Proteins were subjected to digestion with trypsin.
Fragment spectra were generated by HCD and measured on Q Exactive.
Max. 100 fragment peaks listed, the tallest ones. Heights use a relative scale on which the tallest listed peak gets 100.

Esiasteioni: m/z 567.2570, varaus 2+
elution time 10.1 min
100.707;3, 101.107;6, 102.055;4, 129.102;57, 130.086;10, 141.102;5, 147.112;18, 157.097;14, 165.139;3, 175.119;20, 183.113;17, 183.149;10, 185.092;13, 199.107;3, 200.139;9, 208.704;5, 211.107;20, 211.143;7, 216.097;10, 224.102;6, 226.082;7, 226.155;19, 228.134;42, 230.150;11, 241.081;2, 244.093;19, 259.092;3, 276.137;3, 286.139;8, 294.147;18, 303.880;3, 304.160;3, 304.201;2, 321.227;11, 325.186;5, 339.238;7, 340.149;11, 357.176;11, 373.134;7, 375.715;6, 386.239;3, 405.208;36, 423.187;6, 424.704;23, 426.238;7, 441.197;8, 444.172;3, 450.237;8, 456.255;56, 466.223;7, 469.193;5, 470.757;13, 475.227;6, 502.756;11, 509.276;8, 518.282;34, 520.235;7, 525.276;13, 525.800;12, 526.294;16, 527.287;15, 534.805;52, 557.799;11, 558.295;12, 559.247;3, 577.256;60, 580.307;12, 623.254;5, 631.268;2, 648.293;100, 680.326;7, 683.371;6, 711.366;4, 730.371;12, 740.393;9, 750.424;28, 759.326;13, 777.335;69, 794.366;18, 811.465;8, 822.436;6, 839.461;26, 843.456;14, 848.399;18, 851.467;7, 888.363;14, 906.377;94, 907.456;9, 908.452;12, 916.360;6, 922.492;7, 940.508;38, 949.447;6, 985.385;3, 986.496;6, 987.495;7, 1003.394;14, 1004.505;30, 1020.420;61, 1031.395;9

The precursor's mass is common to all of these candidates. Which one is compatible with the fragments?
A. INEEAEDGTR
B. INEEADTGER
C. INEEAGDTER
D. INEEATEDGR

C, which is INEEAGDTER. Number of matched b and y ions: 8 for A, 9 for B, 11 for C and 8 for D.

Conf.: secure
Explained peaks: 102.055 imm E; 175.119 y1+; 200.139 a2+; 211.107 b2-NH3+; 228.134 b2+; 244.093 AGD internal; 304.160 y2+; 340.149 b3-NH3+; 357.176 b3+; 373.134 NEE internal; 405.208 y3+; 444.172 NEEA internal; 469.193 b4-NH3+; 520.235 y4+; 559.247 y5-H2O+; 577.256 y5+; 631.268 y6-NH3+; 648.293 y6+; 759.326 y7-H2O+; 777.335 y7+; 888.363 y8-H2O+; 906.377 y8+; 1003.394 y9-NH3+; 1020.420 y9+
Probably co-isolated: KPLNTEGVM[Oxidation]K, 2+, precursor 566.80. Ions: 147.112 y1+; 226.155 b2+; 294.147 y2+; 339.238 b3+; 450.237 y4+; 680.326 y6+; 683.371 b6+; 740.393 b7+; 794.366 y7+; 839.461 b8+; 907.456 y8+; 986.496 b9+; 1004.505 y9+